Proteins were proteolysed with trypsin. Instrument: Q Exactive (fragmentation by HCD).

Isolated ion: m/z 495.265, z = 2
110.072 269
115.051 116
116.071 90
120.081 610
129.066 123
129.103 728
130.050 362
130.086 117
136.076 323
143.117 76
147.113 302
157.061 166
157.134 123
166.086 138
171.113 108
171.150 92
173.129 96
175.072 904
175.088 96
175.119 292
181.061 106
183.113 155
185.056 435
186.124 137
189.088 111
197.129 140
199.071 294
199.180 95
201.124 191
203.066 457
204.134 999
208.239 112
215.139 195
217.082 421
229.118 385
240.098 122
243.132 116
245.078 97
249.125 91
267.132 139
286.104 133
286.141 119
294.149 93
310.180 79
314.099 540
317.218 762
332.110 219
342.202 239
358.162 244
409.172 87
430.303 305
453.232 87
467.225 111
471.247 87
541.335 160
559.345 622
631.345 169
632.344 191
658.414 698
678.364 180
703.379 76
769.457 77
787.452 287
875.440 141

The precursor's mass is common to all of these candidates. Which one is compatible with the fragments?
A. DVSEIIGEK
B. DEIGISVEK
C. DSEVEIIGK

Candidate C: DSEVEIIGK. b and y ions matched in the spectrum: 2 for A, 3 for B and 9 for C.

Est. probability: 99%
Fragment matches:
y1-H2O 129.103
y1-NH3 130.086
IG-CO internal 143.117
y1 147.113
IG internal 171.113
a2 175.072
b2-H2O 185.056
y2-H2O 186.124
SE-CO internal 189.088
SE-H2O internal 199.071
EV-CO internal 201.124
b2 203.066
y2 204.134
EI-CO internal 215.139
SE internal 217.082
EV internal 229.118
EI internal 243.132
b3-H2O 314.099
y3 317.218
b3 332.110
VEI internal 342.202
EVE internal 358.162
y4 430.303
EVEI internal 471.247
y5-H2O 541.335
y5 559.345
y6 658.414
y7 787.452